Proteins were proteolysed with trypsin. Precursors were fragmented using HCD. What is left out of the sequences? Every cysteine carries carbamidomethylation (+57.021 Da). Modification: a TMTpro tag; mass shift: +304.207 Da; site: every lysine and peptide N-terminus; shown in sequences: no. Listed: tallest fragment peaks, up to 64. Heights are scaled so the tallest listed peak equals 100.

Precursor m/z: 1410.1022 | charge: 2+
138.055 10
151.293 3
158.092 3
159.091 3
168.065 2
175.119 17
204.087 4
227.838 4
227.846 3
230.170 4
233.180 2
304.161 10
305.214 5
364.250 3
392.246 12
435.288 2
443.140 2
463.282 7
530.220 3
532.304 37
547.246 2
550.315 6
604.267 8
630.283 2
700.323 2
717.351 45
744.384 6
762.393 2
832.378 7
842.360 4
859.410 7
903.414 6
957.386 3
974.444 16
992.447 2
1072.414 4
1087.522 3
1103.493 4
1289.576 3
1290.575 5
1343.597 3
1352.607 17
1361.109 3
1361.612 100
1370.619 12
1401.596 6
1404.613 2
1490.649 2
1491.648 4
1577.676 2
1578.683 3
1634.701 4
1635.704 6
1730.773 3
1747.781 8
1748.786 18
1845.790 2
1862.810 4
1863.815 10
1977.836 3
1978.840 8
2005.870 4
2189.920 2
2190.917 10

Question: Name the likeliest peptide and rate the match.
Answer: SAS(ph)PDDDLGSSNWEAADLGNEER
Chance of being right: 99%

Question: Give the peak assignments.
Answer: 175.119 y1 +R | 304.161 y2 +E | 547.246 y4 +NE | 604.267 y5 +G | 717.351 y6 +L | 832.378 y7 +D | 903.414 y8 +A | 974.444 y9 +A | 1103.493 y10 +E | 1289.576 y11 +W | 1490.649 y13 +SN | 1577.676 y14 +S | 1634.701 y15 +G | 1747.781 y16 +L | 1862.810 y17 +D | 1977.836 y18 +D | 2189.920 y20 +PD | 392.246 b1 +S | 463.282 b2 +A | 630.283 b3 +S(ph) | 842.360 b5 +PD | 957.386 b6 +D | 1072.414 b7 +D | 158.092 y1-NH3 | 530.220 y4-NH3 | 700.323 y6-NH3 | 1845.790 y17-NH3 | 532.304 b3-H3PO4 | 744.384 b5-H3PO4 | 859.410 b6-H3PO4 | 1087.522 b8-H3PO4 | 364.250 a1 | 435.288 a2 | 1361.109 precursor-H3PO4++ | 1401.596 precursor-NH3++ | 443.140 PDDD internal | 159.091 immonium W | 305.214 intact tag | 1491.648 y13 M+1 | 1578.683 y14 M+1 | 1635.704 y15 M+1